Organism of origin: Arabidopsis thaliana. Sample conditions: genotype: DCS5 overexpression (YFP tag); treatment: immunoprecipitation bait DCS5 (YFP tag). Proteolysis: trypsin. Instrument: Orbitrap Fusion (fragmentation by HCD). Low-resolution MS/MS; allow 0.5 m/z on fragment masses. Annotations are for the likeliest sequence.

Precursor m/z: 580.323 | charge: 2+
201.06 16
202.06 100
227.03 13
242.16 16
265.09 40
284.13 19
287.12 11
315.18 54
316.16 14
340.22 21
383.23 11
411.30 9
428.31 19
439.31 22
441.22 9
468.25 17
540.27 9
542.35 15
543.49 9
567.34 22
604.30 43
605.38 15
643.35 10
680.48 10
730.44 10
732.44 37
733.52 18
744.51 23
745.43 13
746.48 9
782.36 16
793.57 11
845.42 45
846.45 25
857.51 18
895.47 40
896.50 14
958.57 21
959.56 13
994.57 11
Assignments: y2+ = 265.09, y5+ = 604.30, y6+ = 732.44, y7+ = 845.42, y8+ = 958.57, b2+ = 202.06, b3+ = 315.18, b4+ = 428.31, b7+ = 782.36, b8+ = 895.47, b9+ = 994.57, b4-NH3+ = 411.30, a3+ = 287.12, y5+ 13C = 605.38, y6+ 13C = 733.52, y7+ 13C = 846.45, b8+ 13C = 896.50, y8+ 13C = 959.56
Possible sequences:
  SNILKPEIVM[Oxidation]: 99%
PTMs: oxidation on M10 | Formula: C51H90N12O16S | Monoisotopic mass: 1158.6318 Da | Explained intensity: 63% | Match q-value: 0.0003 | Species: Arabidopsis thaliana | Measured neutral mass: 1158.631 Da